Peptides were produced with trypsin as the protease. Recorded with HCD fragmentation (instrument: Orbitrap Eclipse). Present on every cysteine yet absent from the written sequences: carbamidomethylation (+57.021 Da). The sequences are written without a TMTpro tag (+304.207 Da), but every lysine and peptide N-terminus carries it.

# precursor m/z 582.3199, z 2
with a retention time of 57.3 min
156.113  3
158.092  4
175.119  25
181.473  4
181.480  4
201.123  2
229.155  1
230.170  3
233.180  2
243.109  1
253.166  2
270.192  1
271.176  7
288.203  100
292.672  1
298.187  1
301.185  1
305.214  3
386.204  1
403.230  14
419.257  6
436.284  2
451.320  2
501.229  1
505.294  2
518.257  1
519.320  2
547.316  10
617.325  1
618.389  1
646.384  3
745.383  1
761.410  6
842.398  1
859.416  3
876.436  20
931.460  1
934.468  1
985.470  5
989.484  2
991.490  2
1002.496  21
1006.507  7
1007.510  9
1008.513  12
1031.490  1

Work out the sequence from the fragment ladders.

The precursor at m/z 582.3199 with charge 2+ has a neutral mass of 1162.625 Da.

Series: y; read from: C-terminus; start: water plus a proton (19.018):
y1 175.119: +156.101 = R
y2 288.203: +113.084 = L/I
y3 403.230: +115.027 = D
y4 518.257: +115.027 = D
y5 617.325: +99.068 = V
y6 745.383: +128.058 = Q
Whole peptide (MH+) minus the last y ion: 418.25 = N with the terminal +304.21

b series, N-terminal residue first, counted from a proton (1.007):
b1 419.257: +418.250 = N with the terminal +304.21
b2 547.316: +128.059 = Q
b3 646.384: +99.068 = V
b4 761.410: +115.026 = D
b5 876.436: +115.026 = D
Final b -> MH+ less water: 269.19 = a mass that would fit L/I + R

For the matched peptide, NQVDDIR, the calculated mass is 1162.627 Da. The masses do not tell L from I, so that choice is not read from the ladders.

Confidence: secure
Matched peaks: y(1)-NH3 (158.09), y(1) (175.12), y(2)-H2O (270.19), y(2)-NH3 (271.18), y(2) (288.20), intact tag (305.21), y(3)-NH3 (386.20), y(3) (403.23), b(1) (419.26), y(4)-NH3 (501.23), y(4) (518.26), a(2) (519.32), b(2) (547.32), y(5) (617.33), a(3) (618.39), b(3) (646.38), y(6) (745.38), b(4) (761.41), b(5)-NH3 (859.42), b(5) (876.44)